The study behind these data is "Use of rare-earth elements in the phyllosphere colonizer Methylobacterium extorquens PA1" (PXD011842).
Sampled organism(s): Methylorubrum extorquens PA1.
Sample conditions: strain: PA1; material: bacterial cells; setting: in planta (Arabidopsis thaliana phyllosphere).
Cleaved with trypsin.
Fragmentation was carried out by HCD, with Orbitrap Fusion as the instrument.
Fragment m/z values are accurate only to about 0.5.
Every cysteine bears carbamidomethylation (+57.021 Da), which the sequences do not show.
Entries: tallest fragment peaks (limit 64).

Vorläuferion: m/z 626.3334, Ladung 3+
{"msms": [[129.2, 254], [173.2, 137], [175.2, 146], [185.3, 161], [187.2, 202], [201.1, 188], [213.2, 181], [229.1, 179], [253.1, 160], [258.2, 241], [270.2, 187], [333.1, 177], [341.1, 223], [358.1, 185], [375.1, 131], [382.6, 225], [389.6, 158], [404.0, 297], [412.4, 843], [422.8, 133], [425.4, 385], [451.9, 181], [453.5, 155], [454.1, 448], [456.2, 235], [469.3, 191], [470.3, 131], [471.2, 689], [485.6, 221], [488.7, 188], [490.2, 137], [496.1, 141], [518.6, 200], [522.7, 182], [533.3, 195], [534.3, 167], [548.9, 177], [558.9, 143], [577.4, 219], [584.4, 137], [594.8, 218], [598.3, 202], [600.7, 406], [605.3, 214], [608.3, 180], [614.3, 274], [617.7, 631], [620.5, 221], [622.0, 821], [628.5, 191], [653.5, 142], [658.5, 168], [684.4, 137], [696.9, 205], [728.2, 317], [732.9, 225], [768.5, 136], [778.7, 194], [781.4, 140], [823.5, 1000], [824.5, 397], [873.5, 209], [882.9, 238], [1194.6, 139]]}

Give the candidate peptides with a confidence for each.
#1 IDLDKVEQLPQEFFR - confident

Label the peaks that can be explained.
175.2  y1
201.1  a2
229.1  b2
412.4  y6++
469.3  y3
471.2  b8++
598.3  y4
620.5  precursor-H2O+++
684.4  b6
768.5  y12++
778.7  b13++
823.5  y6
824.5  y6 isotope
882.9  y14++

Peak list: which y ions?
y1, y3, y4, y6, y12 and y14.

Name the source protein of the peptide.
Transaldolase (tal, A0AAX3WE21), residues 713 to 727.

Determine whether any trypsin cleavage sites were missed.
Yes: after K5 (1 in all).

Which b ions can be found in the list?
b2, b6, b8 and b13.